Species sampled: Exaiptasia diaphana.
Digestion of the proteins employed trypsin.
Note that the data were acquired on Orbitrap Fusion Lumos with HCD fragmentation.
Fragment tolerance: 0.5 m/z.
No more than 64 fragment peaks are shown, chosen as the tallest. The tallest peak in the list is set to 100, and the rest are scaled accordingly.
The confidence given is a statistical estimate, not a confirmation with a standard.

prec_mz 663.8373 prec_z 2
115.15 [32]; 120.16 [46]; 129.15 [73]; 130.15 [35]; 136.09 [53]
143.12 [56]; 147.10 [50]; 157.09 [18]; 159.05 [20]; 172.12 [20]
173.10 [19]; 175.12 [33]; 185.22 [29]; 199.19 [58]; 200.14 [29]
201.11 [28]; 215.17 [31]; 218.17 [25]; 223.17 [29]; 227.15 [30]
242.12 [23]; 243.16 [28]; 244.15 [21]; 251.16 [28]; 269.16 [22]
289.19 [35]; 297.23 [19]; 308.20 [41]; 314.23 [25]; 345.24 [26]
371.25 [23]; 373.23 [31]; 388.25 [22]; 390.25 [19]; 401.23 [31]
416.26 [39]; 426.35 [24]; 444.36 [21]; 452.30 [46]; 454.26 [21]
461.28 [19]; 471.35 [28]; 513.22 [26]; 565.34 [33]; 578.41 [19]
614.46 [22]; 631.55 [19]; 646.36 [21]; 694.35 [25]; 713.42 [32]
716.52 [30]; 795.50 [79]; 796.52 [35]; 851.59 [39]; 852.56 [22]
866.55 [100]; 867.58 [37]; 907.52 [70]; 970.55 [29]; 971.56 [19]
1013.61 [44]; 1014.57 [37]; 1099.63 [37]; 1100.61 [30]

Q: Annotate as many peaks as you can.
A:
147.10,y1 +K
218.17,y2 +A
289.19,y3 +A
452.30,y4 +Y
565.34,y5 +I
694.35,y6 +E
795.50,y7 +T
866.55,y8 +A
1013.61,y9 +F
143.12,b2 +AA
314.23,b4 +GN
461.28,b5 +F
129.15,y1-18
297.23,b4-17
444.36,b5-17
115.15,a2
172.12,a3
120.16,F immonium
136.09,Y immonium
796.52,y7 iso1
867.58,y8 iso1

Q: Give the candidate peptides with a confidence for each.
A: AAGNFATEIYAAK - confident, 99%

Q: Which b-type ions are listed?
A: b2, b4 and b5.

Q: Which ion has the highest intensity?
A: m/z 866.55 represents y8, namely the last 8 residues (ATEIYAAK), charge 1+.

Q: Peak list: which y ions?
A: y1, y2, y3, y4, y5, y6, y7, y8 and y9.

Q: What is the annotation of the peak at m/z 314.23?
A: The peak at m/z 314.23 comes from b4, that is, the first 4 residues (AAGN), charge 1+.